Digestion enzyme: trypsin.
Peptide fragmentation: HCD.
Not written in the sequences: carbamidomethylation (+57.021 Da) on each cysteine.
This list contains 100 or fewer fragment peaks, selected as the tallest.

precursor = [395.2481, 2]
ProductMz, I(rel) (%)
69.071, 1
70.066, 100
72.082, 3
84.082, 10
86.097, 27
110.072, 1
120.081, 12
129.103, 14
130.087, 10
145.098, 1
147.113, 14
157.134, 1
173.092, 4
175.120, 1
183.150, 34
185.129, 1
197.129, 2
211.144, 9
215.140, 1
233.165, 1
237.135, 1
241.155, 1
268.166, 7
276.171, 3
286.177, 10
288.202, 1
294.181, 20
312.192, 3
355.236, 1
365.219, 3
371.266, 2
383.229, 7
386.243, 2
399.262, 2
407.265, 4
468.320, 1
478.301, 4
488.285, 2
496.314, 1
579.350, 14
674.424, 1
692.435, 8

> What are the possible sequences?
PLTAIFK
Confidence: good, 90%

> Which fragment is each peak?
147.11 -> y1+ +K, 294.18 -> y2+ +F, 407.27 -> y3+ +I, 478.30 -> y4+ +A, 579.35 -> y5+ +T, 692.44 -> y6+ +L, 211.14 -> b2+ +PL, 312.19 -> b3+ +T, 383.23 -> b4+ +A, 496.31 -> b5+ +I, 129.10 -> y1-H2O+, 130.09 -> y1-NH3+, 276.17 -> y2-H2O+, 674.42 -> y6-H2O+, 365.22 -> b4-H2O+, 183.15 -> a2+, 355.24 -> a4+, 468.32 -> a5+, 386.24 -> parent-H2O++, 145.10 -> internal-TA-CO, 157.13 -> internal-AI-CO, 173.09 -> internal-TA, 185.13 -> internal-AI, 197.13 -> internal-LT-H2O, 215.14 -> internal-LT, 268.17 -> internal-LTA-H2O, 286.18 -> internal-LTA, 399.26 -> internal-LTAI, 70.07 -> imm(P), 84.08 -> imm(K-NH3), 86.10 -> imm(L/I), 120.08 -> imm(F)

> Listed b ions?
b2, b3, b4 and b5.

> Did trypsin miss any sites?
It has none.

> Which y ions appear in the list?
y1, y2, y3, y4, y5 and y6.